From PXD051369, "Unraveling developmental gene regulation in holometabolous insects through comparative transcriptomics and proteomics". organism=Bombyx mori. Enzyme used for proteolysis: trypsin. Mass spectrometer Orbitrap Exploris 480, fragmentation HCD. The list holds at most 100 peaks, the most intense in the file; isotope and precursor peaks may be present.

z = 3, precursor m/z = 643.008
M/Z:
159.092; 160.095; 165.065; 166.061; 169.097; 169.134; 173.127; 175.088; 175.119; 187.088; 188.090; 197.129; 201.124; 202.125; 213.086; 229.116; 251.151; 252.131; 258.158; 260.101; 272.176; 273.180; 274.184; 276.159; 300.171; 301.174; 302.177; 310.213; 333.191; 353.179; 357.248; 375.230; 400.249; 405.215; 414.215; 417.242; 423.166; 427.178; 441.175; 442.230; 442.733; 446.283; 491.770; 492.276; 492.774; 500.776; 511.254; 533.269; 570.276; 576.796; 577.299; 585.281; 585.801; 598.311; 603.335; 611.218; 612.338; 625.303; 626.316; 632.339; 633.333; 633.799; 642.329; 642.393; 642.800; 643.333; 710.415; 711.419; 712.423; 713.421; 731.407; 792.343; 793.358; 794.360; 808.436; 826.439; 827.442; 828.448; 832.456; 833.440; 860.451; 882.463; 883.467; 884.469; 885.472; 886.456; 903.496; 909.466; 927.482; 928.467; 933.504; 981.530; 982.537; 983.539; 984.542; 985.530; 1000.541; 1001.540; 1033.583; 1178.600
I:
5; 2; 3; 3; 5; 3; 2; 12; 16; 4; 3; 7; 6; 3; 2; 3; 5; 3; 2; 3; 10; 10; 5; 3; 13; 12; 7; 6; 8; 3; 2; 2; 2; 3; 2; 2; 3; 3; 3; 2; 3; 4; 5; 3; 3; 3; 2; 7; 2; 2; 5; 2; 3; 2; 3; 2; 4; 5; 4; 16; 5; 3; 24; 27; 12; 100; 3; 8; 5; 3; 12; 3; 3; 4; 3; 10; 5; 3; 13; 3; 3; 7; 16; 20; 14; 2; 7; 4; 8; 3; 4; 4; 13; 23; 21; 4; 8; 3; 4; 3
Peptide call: KLGTPDVDTPATVVQTER
Match probability: 99%
Mods: none
Molecular formula: C82H139N23O30
Share of listed intensity explained: 22%
Backbone bonds with an ion: 10 of 17
Protein match: MICOS complex subunit MIC60 (A0A8R2M9R1)
Residues: 167-184
Residues whose order the peaks leave open: K1-D6, V7-D8, T16-E17
Ions assigned: y1 (175.12), y3 (405.22), y9-H2O^2 (491.77), y9-H2O^2 iso1 (492.28), y9-H2O^2 iso2 (492.77), y9^2 (500.78), y4 (533.27), b6 (612.34), y5 (632.34), y6 (731.41), b8-H2O (808.44), b8 (826.44), b8 iso1 (827.44), b8 iso2 (828.45), y7 (832.46), y8-NH3 (886.46), y8 (903.50), b9-H2O (909.47), b9 (927.48), y9-H2O (982.54), y9 (1000.54), y9 iso1 (1001.54), b12-H2O (1178.60)